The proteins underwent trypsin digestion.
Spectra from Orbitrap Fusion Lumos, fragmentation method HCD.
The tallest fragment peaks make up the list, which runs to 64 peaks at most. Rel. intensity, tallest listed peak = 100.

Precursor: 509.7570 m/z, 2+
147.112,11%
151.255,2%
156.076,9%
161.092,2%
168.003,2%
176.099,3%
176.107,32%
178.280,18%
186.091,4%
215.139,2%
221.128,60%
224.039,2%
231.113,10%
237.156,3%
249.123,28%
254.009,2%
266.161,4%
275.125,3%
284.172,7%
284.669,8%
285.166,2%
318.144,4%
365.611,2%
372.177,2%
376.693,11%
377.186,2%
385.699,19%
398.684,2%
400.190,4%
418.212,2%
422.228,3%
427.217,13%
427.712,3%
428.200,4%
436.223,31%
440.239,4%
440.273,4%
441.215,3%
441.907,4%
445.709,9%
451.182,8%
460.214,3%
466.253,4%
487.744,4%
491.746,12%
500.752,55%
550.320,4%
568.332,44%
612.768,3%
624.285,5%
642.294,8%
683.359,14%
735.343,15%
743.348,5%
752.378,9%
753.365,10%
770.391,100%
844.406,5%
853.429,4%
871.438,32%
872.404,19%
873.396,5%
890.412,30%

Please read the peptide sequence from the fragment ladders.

With m/z 509.7570 and charge 2+, the precursor has a neutral mass of 1017.499 Da.

y fragments, read from the C-terminus, starting with one water and one proton (19.018):
y1 147.112: +128.094 = K
y2 284.172: +137.060 = H
y3 440.273: +156.101 = R
y4 568.332: +128.059 = Q
y5 683.359: +115.027 = D
y6 770.391: +87.032 = S
y7 871.438: +101.047 = T
From the final y ion to the whole peptide (MH+): 147.07 = F

Take a proton (1.007) as the start and read the b series from the N-terminus:
b2 249.123: +248.116 = a mass that would fit F + T
b4 451.182: +202.059 = a mass that would fit A + M, or D + S
b6 735.343: +284.161 = a mass that would fit Q + R
b7 872.404: +137.061 = H
From the last b ion up to MH+ less water: 128.09 = K

With a calculated mass of 1017.499 Da, FTSDQRHK is the matched peptide.

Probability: 0.99
Identified fragments:
y1	147.112
a2	221.128
b2-H2O	231.113
b2	249.123
y2-H2O	266.161
y2	284.172
y4 2+	284.669
QR internal	285.166
b3-H2O	318.144
y6-H2O 2+	376.693
y6-NH3 2+	377.186
y6 2+	385.699
QRH internal	422.228
y7-H2O 2+	427.217
y7-NH3 2+	427.712
y7 2+	436.223
y3	440.273
b4	451.182
precursor-H2O 2+	500.752
y4-H2O	550.320
y4	568.332
y5	683.359
b6	735.343
y6-H2O	752.378
y6-NH3	753.365
y6	770.391
a7	844.406
y7-H2O	853.429
y7	871.438
b7	872.404